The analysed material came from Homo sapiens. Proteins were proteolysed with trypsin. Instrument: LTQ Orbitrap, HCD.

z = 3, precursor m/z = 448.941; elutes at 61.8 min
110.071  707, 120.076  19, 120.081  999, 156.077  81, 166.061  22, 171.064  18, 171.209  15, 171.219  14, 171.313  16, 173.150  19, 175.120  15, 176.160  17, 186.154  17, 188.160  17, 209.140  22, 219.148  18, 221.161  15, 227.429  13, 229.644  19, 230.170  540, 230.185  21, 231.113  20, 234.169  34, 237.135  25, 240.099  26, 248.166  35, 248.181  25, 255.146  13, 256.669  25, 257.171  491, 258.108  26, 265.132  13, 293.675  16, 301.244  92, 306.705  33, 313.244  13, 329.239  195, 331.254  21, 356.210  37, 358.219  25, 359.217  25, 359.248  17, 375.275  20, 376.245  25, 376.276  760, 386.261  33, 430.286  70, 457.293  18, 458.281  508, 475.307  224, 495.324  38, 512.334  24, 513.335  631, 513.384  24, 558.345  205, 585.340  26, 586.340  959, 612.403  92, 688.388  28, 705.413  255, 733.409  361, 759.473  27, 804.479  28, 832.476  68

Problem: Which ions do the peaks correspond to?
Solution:
ion	m/z
y1 +K(tmt)	376.276
y2 +H	513.335
y2++	257.171
y3 +V	612.403
y3++	306.705
y4 +F	759.473
b1 +(tmt)-V	329.239
b2 +E	458.281
b3 +Q	586.340
b4 +F	733.409
b5 +V	832.476
y1-NH3	359.248
y2-H2O	495.324
a1	301.244
a2	430.286
a3	558.345
a4	705.413
a5	804.479
internal-VH-CO	209.140
internal-VH	237.135
internal-EQ-H2O	240.099
internal-EQ	258.108
immonium H	110.071
immonium F	120.081
intact tag	230.170

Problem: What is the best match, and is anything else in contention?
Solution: (tmt)-VEQFVHK(tmt)
Match probability: 0.99

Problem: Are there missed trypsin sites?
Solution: Zero.

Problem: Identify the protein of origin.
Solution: Cytoplasmic phosphatidylinositol transfer protein 1 (PITPNC1, Q9UKF7), residues 200 to 206.

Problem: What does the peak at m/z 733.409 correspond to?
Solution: The signal at m/z 733.409 is annotated b4: the first 4 residues (VEQF), charge 1+.